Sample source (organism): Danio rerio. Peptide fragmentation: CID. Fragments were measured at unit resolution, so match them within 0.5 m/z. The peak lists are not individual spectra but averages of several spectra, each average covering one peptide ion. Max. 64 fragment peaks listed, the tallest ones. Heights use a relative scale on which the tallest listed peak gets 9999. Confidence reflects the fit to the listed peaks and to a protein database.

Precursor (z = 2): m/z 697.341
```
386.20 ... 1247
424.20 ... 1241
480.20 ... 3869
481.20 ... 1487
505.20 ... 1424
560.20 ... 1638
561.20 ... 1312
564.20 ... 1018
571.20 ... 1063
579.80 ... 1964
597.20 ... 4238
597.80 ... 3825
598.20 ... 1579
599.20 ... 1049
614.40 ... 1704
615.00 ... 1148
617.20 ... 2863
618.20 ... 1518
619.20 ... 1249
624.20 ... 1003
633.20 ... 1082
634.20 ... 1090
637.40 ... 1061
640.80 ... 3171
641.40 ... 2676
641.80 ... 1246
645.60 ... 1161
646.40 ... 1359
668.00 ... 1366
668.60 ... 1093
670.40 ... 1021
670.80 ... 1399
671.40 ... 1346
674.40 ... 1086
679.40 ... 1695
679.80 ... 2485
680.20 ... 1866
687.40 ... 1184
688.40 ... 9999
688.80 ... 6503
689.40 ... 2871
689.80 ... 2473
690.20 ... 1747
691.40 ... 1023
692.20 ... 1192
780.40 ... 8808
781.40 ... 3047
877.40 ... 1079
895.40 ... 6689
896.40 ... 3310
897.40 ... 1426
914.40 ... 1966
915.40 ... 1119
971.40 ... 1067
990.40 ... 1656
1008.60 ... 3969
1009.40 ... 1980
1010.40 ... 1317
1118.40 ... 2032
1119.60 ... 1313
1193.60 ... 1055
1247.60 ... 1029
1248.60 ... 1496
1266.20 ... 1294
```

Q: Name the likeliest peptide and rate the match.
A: LSGQLDYHGFEK (confidence 99%)

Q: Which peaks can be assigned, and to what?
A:
b_4: 386.20
y_4: 480.20
y_10²⁺ or b_6-NH3: 597.20
b_6: 614.40
y_5: 617.20
y_5 iso1: 618.20
y_11²⁺: 640.80
prec-H2O²⁺: 688.40
y_6: 780.40
y_6 iso1: 781.40
y_7-H2O: 877.40
y_7: 895.40
y_7 iso1: 896.40
b_8: 914.40
b_8 iso1: 915.40
b_9: 971.40
y_8: 1008.60
y_8 iso1: 1009.40
b_10: 1118.40
b_10 iso1: 1119.60
y_10: 1193.60
b_11: 1247.60

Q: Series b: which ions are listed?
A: b4, b6, b8, b9, b10 and b11.

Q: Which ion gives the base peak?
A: m/z 688.40 is labelled prec-H2O²⁺, which refers to the whole peptide after loss of water.

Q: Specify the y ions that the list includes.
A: y4, y5, y6, y7, y8, y10 and y11.